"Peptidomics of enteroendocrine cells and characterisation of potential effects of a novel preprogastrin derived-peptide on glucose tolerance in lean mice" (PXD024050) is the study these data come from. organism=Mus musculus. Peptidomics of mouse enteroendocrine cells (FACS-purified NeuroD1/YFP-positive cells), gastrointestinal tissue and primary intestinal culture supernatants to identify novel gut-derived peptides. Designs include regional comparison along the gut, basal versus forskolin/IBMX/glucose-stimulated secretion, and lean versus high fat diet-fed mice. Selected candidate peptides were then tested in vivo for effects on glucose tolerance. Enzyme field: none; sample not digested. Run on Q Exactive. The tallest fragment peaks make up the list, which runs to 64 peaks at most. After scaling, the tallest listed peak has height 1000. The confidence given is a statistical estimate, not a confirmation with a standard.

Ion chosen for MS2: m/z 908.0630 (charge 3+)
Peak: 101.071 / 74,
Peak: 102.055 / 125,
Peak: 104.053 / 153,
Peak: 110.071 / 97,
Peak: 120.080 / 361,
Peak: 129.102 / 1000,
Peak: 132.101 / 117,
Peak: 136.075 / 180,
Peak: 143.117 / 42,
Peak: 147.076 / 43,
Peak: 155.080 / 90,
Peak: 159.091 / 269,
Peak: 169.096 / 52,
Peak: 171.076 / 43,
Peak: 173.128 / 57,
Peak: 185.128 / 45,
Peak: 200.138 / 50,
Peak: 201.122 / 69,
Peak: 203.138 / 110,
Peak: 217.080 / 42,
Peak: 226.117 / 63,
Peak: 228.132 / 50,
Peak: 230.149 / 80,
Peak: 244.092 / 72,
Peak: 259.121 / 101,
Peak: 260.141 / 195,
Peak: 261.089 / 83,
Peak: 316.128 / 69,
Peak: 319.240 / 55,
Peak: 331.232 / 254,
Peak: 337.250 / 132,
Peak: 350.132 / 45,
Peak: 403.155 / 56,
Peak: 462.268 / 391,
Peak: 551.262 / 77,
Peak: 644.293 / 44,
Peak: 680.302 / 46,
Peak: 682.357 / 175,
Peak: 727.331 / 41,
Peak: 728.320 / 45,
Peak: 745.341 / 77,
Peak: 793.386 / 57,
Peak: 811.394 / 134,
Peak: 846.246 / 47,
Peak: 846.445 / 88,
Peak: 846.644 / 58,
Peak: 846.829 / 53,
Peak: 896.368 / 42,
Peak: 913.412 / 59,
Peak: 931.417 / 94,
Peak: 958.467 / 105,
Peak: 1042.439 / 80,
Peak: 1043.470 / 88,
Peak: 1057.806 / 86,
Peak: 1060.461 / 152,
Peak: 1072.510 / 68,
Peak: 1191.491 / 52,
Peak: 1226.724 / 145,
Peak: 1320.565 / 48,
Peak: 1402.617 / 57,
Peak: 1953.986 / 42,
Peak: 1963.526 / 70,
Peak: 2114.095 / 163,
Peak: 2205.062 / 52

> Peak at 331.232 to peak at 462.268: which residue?
Here the gap is 131.036, a match for methionine (M) with its residue mass of 131.040.

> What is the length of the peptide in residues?
Residues: 23.

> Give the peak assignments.
- y1, 132.101
- y2, 203.138
- y3, 331.232
- y4, 462.268
- y6, 682.357
- y7, 811.394
- y8, 958.467
- y9, 1072.510
- y12, 1402.617
- y15++, 896.368
- b2, 230.149
- b6, 644.293
- b7, 745.341
- b8, 931.417
- b9, 1060.461
- b10, 1191.491
- b11, 1320.565
- y2-H2O, 185.128
- y7-H2O, 793.386
- b7-H2O, 727.331
- b7-NH3, 728.320
- b8-H2O, 913.412
- b9-H2O, 1042.439
- int. KA, 200.138
- int. ES, 217.080
- int. DQ, 244.092
- int. MK, 260.141
- int. EM, 261.089
- int. WE, 316.128
- int. EGY, 350.132
- imm. Q, 101.071
- imm. E, 102.055
- imm. M, 104.053
- imm. F, 120.080
- imm. Y, 136.075
- imm. W, 159.091

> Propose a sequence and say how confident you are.
1) TKDQNGTWEMESNENFEGYMKAL (confidence 99%)

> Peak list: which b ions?
b2, b6, b7, b8, b9, b10 and b11.

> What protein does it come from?
Retinol-binding protein 2 (Rbp2, Q08652), residues 2 to 24.